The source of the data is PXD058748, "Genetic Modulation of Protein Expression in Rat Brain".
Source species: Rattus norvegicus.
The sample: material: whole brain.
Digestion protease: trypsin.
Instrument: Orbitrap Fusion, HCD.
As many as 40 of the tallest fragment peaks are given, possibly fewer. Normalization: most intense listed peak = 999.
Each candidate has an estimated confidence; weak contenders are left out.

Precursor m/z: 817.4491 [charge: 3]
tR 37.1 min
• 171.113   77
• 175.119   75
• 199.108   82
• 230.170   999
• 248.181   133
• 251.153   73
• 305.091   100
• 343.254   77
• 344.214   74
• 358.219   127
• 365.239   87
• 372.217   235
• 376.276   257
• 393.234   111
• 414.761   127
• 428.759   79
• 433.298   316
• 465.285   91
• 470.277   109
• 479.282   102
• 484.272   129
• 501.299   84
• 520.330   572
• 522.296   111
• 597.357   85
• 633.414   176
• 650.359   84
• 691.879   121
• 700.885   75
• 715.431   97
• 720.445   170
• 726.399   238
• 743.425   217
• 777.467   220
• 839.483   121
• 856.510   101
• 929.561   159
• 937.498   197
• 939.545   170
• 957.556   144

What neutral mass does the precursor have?
(m/z − 1.00728) × 3 = 2449.325 Da.

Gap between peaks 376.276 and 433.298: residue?
The residue mass of glycine (G) is 57.021, which matches the gap of 57.022.

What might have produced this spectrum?
[TMT6plex]-RDLELTPTSGTLC[Carbamidomethyl]GSLSGK[TMT6plex]
Posterior probability: 0.99
Alternatives: none found

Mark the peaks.
- TP-CO internal, 171.113
- TP internal, 199.108
- tag ion, 230.170
- b2^2+, 251.153
- C[Carbamidomethyl]GS internal, 305.091
- b4^2+, 372.217
- y1, 376.276
- b5^2+, 428.759
- y2, 433.298
- b6-H2O^2+, 470.277
- b6^2+, 479.282
- b2-NH3, 484.272
- b2, 501.299
- y3, 520.330
- b3-NH3, 597.357
- y4, 633.414
- b10^2+, 650.359
- b11-H2O^2+, 691.879
- b11^2+, 700.885
- a4, 715.431
- y5, 720.445
- b4-NH3, 726.399
- b4, 743.425
- y6, 777.467
- b5-NH3, 839.483
- b5, 856.510
- a6, 929.561
- y7, 937.498
- b6-H2O, 939.545
- b6, 957.556

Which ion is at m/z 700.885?
At m/z 700.885 the ion is b11^2+, which denotes the first 11 residues (RDLELTPTSGT), charge 2+.

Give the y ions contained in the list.
y1, y2, y3, y4, y5, y6 and y7.

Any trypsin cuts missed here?
The enzyme failed to cut after R1, giving a count of 1.